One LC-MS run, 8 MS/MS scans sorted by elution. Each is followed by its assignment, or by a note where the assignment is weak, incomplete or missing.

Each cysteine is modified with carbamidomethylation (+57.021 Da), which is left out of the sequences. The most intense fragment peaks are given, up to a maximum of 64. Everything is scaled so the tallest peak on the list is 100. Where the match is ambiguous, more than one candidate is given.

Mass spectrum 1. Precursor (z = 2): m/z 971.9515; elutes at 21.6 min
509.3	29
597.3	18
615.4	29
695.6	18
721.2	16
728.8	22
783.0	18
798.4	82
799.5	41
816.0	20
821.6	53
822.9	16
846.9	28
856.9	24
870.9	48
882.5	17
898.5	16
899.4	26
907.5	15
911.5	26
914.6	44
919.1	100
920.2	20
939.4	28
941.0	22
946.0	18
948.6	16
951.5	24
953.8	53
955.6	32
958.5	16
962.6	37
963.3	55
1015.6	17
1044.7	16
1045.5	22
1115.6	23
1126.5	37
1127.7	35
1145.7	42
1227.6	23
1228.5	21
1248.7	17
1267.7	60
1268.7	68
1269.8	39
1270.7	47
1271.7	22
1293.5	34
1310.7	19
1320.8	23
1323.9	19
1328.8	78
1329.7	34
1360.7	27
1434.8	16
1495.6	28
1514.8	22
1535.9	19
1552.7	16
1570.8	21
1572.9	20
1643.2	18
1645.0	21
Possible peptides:
- N(deam)KEEITTSQISSDTCTK 0.98
Marked peaks: y7 = 798.4; y12 = 1328.8; precursor-H2O²⁺ = 963.3; y16²⁺ = 914.6; b10 = 1145.7; y7 isotope = 799.5; y10 = 1126.5; y12 isotope = 1329.7; y4 = 509.3; b5 = 615.4; y8 = 911.5; y11 = 1227.6; y11 isotope = 1228.5; y14 = 1570.8; b14 = 1535.9; b5-H2O = 597.3; b13 = 1434.8

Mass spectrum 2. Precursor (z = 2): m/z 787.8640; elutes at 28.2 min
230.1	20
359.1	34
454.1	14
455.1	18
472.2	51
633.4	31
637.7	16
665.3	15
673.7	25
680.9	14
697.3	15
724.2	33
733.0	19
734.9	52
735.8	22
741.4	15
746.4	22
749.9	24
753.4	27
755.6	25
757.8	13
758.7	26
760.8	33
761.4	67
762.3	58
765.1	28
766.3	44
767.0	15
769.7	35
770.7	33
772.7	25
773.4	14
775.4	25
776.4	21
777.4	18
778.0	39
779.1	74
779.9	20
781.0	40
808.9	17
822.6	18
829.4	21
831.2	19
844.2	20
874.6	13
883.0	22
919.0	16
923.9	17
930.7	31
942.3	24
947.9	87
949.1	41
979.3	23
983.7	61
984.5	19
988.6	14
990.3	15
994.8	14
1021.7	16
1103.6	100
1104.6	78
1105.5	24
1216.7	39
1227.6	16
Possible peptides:
- NDELN(deam)NQLEDLEK 0.90
- NDELNN(deam)QLEDLEK 0.05
Marked peaks, taking the likeliest candidate: y9 = 1103.6; y9 isotope = 1104.6; precursor-H2O²⁺ = 779.1; b4 = 472.2; y10 = 1216.7; b3 = 359.1; y5 = 633.4; y11²⁺ = 673.7; y6 = 746.4; b7 = 829.4; b2 = 230.1; y8 = 988.6; y7 = 874.6

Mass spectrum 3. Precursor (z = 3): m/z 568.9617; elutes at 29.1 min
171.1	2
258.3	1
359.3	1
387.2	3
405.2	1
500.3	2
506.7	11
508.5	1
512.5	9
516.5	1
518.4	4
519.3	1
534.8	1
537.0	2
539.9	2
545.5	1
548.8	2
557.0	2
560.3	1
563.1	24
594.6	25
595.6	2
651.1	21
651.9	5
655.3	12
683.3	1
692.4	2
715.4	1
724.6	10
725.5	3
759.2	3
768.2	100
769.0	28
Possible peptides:
- AVSFIN(deam)GYLQGHEIR 0.70
Marked peaks: y13²⁺ = 768.2; y10²⁺ = 594.6; precursor-H2O³⁺ = 563.1; y11²⁺ = 651.1; y13-H2O³⁺ or y13-NH3³⁺ = 506.7; y12²⁺ = 724.6; y13³⁺ = 512.5; b5 = 518.4; b4-H2O = 387.2; b2 = 171.1; b5 isotope = 519.3

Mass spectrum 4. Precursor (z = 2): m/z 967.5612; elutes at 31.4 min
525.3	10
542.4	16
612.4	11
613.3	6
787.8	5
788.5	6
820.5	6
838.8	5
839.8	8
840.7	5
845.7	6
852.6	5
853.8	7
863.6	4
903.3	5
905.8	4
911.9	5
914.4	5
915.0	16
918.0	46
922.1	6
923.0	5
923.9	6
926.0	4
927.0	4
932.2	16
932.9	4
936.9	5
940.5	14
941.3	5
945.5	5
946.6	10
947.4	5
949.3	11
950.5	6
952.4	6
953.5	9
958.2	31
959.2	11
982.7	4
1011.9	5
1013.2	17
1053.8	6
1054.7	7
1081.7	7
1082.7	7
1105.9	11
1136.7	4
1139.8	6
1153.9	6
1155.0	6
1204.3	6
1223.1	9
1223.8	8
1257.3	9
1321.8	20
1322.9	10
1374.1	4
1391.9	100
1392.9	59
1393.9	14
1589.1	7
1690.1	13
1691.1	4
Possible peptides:
- KSVNIPNVEINLPGLTPK with an M+1 precursor 0.85
Marked peaks: y13 = 1391.9; y13 isotope = 1392.9; precursor-H2O²⁺ = 958.2; b12 = 1321.8; b5 = 542.4; b16 = 1690.1; y6 = 612.4; b12 isotope = 1322.9; b5-NH3 = 525.3; a9 = 953.5; b15 = 1589.1; y10 = 1081.7; b8 = 852.6; b16 isotope = 1691.1

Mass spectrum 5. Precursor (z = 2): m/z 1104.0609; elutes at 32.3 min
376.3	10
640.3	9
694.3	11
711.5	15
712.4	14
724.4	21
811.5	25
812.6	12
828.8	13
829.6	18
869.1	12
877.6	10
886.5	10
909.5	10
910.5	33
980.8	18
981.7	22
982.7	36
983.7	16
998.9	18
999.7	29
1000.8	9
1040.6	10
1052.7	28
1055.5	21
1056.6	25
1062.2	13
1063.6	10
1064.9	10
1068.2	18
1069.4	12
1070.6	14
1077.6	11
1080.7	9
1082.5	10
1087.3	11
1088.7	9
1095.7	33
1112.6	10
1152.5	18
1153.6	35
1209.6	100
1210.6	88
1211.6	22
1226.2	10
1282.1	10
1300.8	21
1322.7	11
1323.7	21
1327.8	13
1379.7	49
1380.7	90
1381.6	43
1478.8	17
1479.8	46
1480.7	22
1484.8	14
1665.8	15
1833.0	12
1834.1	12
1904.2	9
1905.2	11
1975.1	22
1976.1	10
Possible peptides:
- IINMASVVGIGGN(deam)AGQANYAASK 0.40
- IINMASVVGIGGNAGQ(deam)ANYAASK 0.40
- IINMASVVGIGGNAGQAN(deam)YAASK 0.05
Marked peaks, taking the likeliest candidate: y13 = 1209.6; y13 isotope = 1210.6; y15 = 1379.7; b8-NH3 = 811.5; b10-NH3 = 981.7; b11 = 1055.5; y7 = 724.4; y12 = 1152.5; y16 = 1478.8; b7-H2O = 711.5; a15 = 1327.8; b8-NH3 isotope = 812.6; y14 = 1322.7; y9 = 909.5; b12 = 1112.6; y4 = 376.3

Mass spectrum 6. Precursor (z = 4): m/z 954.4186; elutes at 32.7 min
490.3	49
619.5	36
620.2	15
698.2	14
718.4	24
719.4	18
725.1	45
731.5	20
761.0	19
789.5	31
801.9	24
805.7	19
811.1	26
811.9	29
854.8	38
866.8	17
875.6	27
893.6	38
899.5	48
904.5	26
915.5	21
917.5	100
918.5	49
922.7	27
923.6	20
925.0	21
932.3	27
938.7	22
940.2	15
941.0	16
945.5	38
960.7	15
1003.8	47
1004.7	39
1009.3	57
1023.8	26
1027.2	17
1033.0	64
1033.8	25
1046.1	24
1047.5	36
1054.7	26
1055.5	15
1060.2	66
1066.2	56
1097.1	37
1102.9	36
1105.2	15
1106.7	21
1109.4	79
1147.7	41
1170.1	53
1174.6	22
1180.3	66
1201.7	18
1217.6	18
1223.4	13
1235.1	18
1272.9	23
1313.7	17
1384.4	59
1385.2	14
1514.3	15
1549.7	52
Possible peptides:
- M(ox)EQNVDETVKEEATEEQTTEEQTAEEAVEDVEK with an M+1 precursor 0.98
Marked peaks: y18²⁺ = 1033.0; b24²⁺ = 1384.4; y28³⁺ = 1066.2; y8 = 918.5; y4 = 490.3; b17²⁺ = 1003.8; b12²⁺ = 725.1; y5 = 619.5; y9 = 1047.5; y7 = 789.5; b15²⁺ = 875.6; y16²⁺ = 904.5; b18²⁺ = 1054.7; b14²⁺ = 811.1; y6 = 718.4; b16²⁺ = 940.2; b19²⁺ = 1105.2

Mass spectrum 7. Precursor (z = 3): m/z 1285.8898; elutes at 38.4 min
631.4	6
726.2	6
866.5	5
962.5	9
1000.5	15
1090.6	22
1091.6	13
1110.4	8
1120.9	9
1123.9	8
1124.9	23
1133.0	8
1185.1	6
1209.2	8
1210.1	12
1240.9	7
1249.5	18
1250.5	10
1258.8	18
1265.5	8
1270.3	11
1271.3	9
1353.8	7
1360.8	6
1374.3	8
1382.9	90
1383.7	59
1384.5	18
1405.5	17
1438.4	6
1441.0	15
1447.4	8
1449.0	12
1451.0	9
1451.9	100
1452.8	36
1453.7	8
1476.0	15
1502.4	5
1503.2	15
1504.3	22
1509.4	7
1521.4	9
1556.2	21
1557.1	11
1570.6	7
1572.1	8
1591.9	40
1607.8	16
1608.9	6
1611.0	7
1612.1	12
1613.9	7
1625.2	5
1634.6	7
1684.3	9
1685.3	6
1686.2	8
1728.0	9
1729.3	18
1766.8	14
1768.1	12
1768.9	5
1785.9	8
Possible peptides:
- INTASWACADPGLQFDDLFN(deam)AWHTCPGGEDGDTSK with an M+1 precursor 0.40
- INTASWACADPGLQ(deam)FDDLFNAWHTCPGGEDGDTSK with an M+1 precursor 0.35
- INTASWACADPGLQFDDLFNAWHTCPGGEDGDTSK with an M+2 precursor 0.10
Marked peaks, taking the likeliest candidate: y25²⁺ = 1382.9; y29²⁺ = 1591.9; b10 = 1090.6; y28²⁺ = 1556.2; y22²⁺ = 1249.5; y27²⁺ = 1476.0; y26²⁺ = 1441.0; b10 isotope = 1091.6; y33³⁺ = 1210.1; y10 = 962.5; y31²⁺ = 1728.0; y25-H2O²⁺ = 1374.3; b20-H2O²⁺ = 1110.4; b25²⁺ = 1447.4; b7-H2O = 726.2; y13 = 1360.8

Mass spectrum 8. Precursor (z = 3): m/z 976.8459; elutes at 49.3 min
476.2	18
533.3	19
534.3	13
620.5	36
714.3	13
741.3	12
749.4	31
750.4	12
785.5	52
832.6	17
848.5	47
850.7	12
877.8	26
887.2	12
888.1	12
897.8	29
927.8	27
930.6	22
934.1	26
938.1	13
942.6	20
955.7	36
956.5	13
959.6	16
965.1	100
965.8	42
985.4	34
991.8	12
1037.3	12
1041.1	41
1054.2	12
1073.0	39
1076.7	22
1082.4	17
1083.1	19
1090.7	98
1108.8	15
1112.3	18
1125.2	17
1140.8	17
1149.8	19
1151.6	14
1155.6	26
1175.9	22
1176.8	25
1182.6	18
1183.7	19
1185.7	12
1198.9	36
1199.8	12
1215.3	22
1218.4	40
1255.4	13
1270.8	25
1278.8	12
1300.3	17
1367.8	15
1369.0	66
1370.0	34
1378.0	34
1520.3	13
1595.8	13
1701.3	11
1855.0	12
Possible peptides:
- IN(deam)GSVELAPLLGLSDCIVDIVESGSTLR 0.80
Marked peaks: b21²⁺ or b11-H2O = 1090.7; b27-H2O²⁺ = 1369.0; b8 = 785.5; y8 = 848.5; b20²⁺ = 1041.1; b24-H2O²⁺ = 1218.4; y20²⁺ = 1073.0; b23²⁺ = 1198.9; y6 = 620.5; b27²⁺ = 1378.0; y7 = 749.4; b17²⁺ = 877.8; b25²⁺ or y12-H2O = 1270.8; y11 = 1175.9; y10 = 1076.7; y5 = 533.3; y4 = 476.2; b11 = 1108.8; b7 = 714.3; y7 isotope = 750.4; b15²⁺ = 741.3; b13 or y24²⁺ = 1278.8

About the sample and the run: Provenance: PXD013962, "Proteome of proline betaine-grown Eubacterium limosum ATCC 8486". This sample is of Eubacterium limosum origin. Recorded for this sample: strain: ATCC 8486; material: cells; medium: defined medium with 50 mM proline betaine; treatment: growth substrate proline betaine. Digested with trypsin. Measured on Orbitrap Fusion. Fragment m/z values are accurate only to about 0.5.